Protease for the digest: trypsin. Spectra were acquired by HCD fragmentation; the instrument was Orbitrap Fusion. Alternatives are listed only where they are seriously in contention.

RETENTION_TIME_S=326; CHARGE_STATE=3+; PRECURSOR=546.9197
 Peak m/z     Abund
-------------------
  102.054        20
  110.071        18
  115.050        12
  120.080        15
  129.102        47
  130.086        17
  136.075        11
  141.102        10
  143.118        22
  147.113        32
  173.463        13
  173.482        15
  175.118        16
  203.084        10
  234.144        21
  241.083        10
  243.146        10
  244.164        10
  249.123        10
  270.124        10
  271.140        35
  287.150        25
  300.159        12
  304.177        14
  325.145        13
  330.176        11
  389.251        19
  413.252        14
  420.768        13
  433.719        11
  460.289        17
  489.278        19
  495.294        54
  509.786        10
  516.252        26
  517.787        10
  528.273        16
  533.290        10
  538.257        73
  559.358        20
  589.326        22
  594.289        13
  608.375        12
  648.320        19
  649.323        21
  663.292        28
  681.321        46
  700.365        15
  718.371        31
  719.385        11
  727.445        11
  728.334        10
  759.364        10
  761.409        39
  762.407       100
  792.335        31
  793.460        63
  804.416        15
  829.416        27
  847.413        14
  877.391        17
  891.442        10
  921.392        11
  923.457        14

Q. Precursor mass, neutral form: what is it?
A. Multiplying (m/z − 1.00728) by 3 gives a neutral mass of 1637.737 Da.

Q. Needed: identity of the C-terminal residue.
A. It is lysine (K).

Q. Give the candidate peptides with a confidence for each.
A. FRPDM[Oxidation]EEEEAK[GG]K 0.99

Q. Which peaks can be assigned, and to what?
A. 147.11 y1, 389.25 y2, 460.29 y3, 589.33 y4, 718.37 y5, 847.41 y6, 304.18 b2, 516.25 b4, 663.29 b5, 792.34 b6, 129.10 y1-H2O, 130.09 y1-NH3, 700.37 y5-H2O, 829.42 y6-H2O, 287.15 b2-NH3, 728.33 b6-CH4SO, 102.05 Imm-E, 120.08 Imm-F